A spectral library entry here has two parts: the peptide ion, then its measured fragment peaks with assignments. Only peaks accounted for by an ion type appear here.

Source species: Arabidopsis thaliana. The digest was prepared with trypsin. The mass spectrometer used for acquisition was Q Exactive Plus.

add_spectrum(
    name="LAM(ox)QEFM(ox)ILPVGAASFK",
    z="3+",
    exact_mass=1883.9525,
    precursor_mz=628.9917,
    ions={130.086: (8, "y1-NH3"), 147.113: (10, "y1"), 381.213: (8, "y3"), 396.224: (7, "b4-CH4SO"), 580.310: (18, "y6"), 589.264: (12, "b5"), 679.372: (8, "y7"), 736.332: (19, "b6"), 776.430: (100, "y8"), 819.370: (9, "b7-CH4SO"), 883.368: (26, "b7"), 996.454: (9, "b8")}
)
P(correct): 99%

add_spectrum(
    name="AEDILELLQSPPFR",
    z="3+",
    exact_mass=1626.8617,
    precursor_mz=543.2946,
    ions={120.081: (53, "immonium F"), 173.092: (58, "a2"), 175.119: (36, "y1"), 199.180: (15, "internal IL-CO"), 201.087: (25, "b2"), 201.123: (30, "internal DI-CO"), 215.138: (28, "internal LE-CO"), 227.175: (13, "internal IL"), 229.118: (27, "internal DI"), 243.134: (30, "internal LE"), 316.113: (35, "b3"), 419.240: (32, "y3"), 429.199: (28, "b4"), 471.248: (14, "internal EDIL"), 516.295: (80, "y4"), 603.324: (100, "y5"), 671.323: (21, "b6"), 714.363: (21, "y6-NH3"), 731.382: (80, "y6"), 957.559: (21, "y8")}
)
P(correct): 99%

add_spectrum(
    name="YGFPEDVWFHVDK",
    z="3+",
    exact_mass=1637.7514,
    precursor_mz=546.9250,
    ions={120.081: (100, "immonium F"), 129.103: (19, "y1-H2O"), 130.086: (12, "y1-NH3"), 136.076: (65, "immonium Y"), 147.112: (12, "y1"), 159.091: (15, "immonium W"), 193.097: (8, "a2"), 199.108: (40, "internal PE-CO"), 221.093: (14, "b2"), 227.103: (43, "internal PE"), 237.133: (5, "internal HV"), 245.077: (6, "internal ED"), 262.139: (11, "y2"), 342.130: (21, "internal PED"), 361.208: (7, "y3"), 498.268: (10, "y4"), 636.312: (10, "y10(2+)"), 645.337: (9, "y5"), 831.415: (14, "y6"), 930.487: (6, "y7"), 1045.508: (12, "y8"), 1174.550: (7, "y9")}
)
P(correct): 99%

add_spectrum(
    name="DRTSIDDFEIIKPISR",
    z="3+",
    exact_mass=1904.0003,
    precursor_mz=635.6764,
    ions={173.128: (27, "internal SI-CO"), 175.118: (17, "y1"), 201.123: (21, "internal SI"), 472.287: (100, "y4"), 600.383: (50, "y5"), 688.320: (13, "b6"), 713.464: (47, "y6"), 803.350: (54, "b7"), 826.550: (20, "y7"), 950.423: (19, "b8"), 1079.460: (67, "b9"), 1192.556: (25, "b10"), 1277.642: (8, "a11"), 1305.637: (10, "b11"), 1306.639: (12, "b11 M+1")}
)
P(correct): 99%

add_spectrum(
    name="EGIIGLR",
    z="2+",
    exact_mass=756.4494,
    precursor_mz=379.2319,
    ions={84.045: (5, "immonium E-H2O"), 86.097: (100, "immonium L/I"), 102.055: (4, "a1"), 143.118: (4, "internal GI-CO"), 169.061: (3, "b2-H2O"), 171.113: (3, "internal GI"), 175.119: (12, "y1"), 187.071: (5, "b2"), 229.657: (3, "y4(2+)"), 288.201: (3, "y2"), 328.199: (3, "y3-NH3"), 345.224: (43, "y3"), 458.307: (28, "y4"), 628.411: (3, "y6")}
)
P(correct): 95%